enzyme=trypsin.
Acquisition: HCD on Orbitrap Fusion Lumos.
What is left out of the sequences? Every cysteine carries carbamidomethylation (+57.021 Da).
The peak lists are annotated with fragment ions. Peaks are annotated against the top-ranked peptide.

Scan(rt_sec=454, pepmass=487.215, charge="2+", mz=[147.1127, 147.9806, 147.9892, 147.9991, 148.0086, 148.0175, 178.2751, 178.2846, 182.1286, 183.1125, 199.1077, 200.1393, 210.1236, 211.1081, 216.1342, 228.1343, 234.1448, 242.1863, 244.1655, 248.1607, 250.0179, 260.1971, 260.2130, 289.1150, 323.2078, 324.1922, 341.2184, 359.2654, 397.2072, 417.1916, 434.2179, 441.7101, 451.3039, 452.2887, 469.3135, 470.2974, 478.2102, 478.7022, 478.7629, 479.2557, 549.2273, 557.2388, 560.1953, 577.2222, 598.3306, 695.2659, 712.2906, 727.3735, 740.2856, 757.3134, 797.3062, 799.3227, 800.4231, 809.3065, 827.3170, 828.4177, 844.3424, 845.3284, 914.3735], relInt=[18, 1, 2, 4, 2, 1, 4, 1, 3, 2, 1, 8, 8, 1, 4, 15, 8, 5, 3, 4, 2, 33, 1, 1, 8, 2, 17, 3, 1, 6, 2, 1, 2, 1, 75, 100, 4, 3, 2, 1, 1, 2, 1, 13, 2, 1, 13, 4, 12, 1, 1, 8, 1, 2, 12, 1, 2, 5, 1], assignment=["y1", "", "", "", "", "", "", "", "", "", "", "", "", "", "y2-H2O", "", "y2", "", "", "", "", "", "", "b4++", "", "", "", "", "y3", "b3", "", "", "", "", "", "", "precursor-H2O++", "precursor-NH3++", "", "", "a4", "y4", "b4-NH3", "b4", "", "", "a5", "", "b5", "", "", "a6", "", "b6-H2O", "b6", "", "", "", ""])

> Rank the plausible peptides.
RMECYSK (probable)

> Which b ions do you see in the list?
b3, b4, b5 and b6.

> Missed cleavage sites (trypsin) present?
1 skipped, after R1.

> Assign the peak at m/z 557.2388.
m/z 557.2388 is y4: the last 4 residues (CYSK), charge 1+.